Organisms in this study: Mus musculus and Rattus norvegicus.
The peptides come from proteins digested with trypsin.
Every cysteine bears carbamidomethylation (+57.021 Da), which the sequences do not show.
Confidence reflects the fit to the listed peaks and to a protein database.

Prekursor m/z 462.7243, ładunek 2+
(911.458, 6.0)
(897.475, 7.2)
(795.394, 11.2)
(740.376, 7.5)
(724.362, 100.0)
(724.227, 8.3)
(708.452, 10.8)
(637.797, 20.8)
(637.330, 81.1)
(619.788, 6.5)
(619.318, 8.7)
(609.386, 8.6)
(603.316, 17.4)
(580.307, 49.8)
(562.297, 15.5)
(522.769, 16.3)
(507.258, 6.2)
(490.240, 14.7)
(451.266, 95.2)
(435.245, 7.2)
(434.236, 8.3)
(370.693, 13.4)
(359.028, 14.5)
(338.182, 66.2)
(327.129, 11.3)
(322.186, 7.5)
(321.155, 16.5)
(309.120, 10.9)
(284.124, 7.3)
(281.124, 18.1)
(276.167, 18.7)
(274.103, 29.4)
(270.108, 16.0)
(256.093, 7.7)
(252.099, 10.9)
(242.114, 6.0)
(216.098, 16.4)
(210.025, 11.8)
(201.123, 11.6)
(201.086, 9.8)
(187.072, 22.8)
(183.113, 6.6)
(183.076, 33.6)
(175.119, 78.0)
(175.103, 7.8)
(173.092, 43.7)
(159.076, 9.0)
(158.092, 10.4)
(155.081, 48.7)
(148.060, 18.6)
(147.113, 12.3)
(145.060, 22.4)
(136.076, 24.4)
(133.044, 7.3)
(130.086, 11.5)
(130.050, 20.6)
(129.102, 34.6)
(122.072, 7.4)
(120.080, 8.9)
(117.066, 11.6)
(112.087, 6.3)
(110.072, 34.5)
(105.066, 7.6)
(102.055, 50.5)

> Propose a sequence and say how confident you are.
1) EASGELYR | 99%

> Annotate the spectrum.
{"102.06": "a1", "112.09": "imm(R-NH3)", "117.07": "int(SG-CO)", "136.08": "imm(Y)", "145.06": "int(SG)", "158.09": "y1-NH3", "159.08": "int(AS)", "173.09": "a2", "175.12": "y1", "183.08": "b2-H2O", "187.07": "int(GE)", "201.09": "b2", "216.10": "int(ASG)", "256.09": "int(SGE-H2O)", "270.11": "b3-H2O", "274.10": "int(SGE)", "321.16": "y2-NH3", "327.13": "b4-H2O", "338.18": "y2", "434.24": "y3-NH3", "451.27": "y3", "562.30": "y4-H2O", "580.31": "y4", "619.32": "y5-H2O", "637.33": "y5", "724.36": "y6", "795.39": "y7"}

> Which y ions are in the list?
y1, y2, y3, y4, y5, y6 and y7.